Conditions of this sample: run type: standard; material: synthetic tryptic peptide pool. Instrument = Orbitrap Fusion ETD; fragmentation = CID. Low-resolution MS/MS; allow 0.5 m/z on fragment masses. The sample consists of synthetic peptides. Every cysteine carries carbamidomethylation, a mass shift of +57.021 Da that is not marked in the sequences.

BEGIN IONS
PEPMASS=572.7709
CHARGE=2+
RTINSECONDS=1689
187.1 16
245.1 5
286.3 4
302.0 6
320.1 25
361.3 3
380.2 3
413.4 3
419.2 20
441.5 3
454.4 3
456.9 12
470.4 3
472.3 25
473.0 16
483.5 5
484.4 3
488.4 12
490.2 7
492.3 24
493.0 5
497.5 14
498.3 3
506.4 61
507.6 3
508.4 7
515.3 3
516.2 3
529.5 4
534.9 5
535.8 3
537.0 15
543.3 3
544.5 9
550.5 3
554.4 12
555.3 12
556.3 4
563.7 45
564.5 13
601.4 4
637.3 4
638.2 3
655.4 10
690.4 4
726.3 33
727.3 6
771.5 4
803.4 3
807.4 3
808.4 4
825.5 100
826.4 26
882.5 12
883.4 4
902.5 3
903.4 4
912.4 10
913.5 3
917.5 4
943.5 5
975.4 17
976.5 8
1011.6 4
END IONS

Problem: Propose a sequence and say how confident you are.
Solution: LEHQFAVGED 0.99

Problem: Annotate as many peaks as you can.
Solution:
m/z 245.1: y2-H2O+
m/z 302.0: y3-H2O+
m/z 320.1: y3+
m/z 380.2: b3+
m/z 419.2: y4+
m/z 472.3: y5-H2O+
m/z 506.4: b9++
m/z 508.4: b4+
m/z 563.7: precursor-H2O++
m/z 655.4: b5+
m/z 726.3: b6+
m/z 727.3: b6+ iso1
m/z 807.4: b7-H2O+
m/z 808.4: b7-NH3+
m/z 825.5: b7+
m/z 826.4: b7+ iso1
m/z 882.5: b8+
m/z 883.4: b8+ iso1
m/z 902.5: y8+
m/z 1011.6: b9+